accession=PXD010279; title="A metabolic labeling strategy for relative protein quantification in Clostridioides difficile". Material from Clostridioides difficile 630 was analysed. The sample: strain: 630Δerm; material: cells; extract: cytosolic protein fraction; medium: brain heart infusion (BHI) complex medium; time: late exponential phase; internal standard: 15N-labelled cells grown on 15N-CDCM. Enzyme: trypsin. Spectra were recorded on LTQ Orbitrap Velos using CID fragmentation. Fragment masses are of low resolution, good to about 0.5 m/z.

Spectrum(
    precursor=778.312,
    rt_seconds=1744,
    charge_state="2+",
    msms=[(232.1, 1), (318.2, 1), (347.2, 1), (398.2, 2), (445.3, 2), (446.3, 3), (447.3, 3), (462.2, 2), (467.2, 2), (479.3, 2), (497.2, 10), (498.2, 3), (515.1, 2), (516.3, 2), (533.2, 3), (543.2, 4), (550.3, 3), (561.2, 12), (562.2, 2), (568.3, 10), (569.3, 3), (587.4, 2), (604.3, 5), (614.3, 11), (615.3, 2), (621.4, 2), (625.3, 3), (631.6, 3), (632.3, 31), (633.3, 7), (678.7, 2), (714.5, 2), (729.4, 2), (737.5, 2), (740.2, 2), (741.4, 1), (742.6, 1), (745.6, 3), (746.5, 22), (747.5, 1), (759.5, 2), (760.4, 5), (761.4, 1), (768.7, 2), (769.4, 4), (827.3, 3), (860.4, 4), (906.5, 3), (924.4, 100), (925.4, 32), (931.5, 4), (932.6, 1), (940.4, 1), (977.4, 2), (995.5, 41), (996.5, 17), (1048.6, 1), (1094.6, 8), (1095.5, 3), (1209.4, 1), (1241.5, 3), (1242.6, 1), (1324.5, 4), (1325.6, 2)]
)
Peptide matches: {"AGADM(ox)VAPSDM(ox)MDGR": "low, 55%", "AGADM(ox)VAPSDMM(ox)DGR": "low, 45%"}
Precursor neutral mass: 1554.609 Da
Explained peaks (first sequence): 347.2 -> y3 | 533.2 -> a6 | 543.2 -> b6-H2O | 561.2 -> b6 | 562.2 -> b6+i | 604.3 -> a7 | 614.3 -> b7-H2O | 615.3 -> b7-H2O+i | 621.4 -> y11(2+) | 625.3 -> y5 | 632.3 -> b7 | 633.3 -> b7+i | 714.5 -> y13(2+) | 729.4 -> b8 | 740.2 -> y6 | 741.4 -> y6+i | 769.4 -> precursor-H2O(2+) | 827.3 -> y7 | 906.5 -> y8-H2O | 924.4 -> y8 | 925.4 -> y8+i | 931.5 -> b10 | 932.6 -> b10+i | 995.5 -> y9 | 996.5 -> y9+i | 1094.6 -> y10 | 1095.5 -> y10+i | 1241.5 -> y11 | 1242.6 -> y11+i | 1324.5 -> b13 | 1325.6 -> b13+i